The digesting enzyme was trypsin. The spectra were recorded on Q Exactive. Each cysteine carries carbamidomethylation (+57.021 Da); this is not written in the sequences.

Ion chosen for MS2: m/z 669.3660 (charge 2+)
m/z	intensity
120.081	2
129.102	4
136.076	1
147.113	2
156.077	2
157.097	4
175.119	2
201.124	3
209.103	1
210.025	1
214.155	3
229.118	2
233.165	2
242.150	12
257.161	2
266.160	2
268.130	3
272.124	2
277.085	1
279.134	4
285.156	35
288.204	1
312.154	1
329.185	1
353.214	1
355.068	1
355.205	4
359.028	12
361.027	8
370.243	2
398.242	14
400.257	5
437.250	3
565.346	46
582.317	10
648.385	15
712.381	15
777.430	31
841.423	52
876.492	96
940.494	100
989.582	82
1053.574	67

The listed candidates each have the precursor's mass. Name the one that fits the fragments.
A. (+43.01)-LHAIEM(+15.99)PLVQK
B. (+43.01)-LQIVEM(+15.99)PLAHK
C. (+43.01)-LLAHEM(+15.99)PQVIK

(+43.01)-LQIVEM(+15.99)PLAHK, listed as B. Matched b and y ion counts: 2 for A, 10 for B and 2 for C.

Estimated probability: 0.85
Peak assignments: 940.494: y8, 876.492: y8-CH4SO, 989.582: y9-CH4SO, 1053.574: y9, 841.423: y7, 565.346: y5, 285.156: b2, 777.430: y7-CH4SO, 712.381: y6, 648.385: y6-CH4SO, 398.242: b3, 242.150: internal QI, 582.317: y10-H2O++, 157.097: b1, 355.205: y3, 129.102: a1, 201.124: internal VE-CO, 214.155: internal QI-CO, 268.130: b2-NH3, 257.161: a2, 370.243: a3, 147.113: y1, 266.160: y2-H2O, 229.118: internal VE, 277.085: internal EM(+15.99), 209.103: internal AH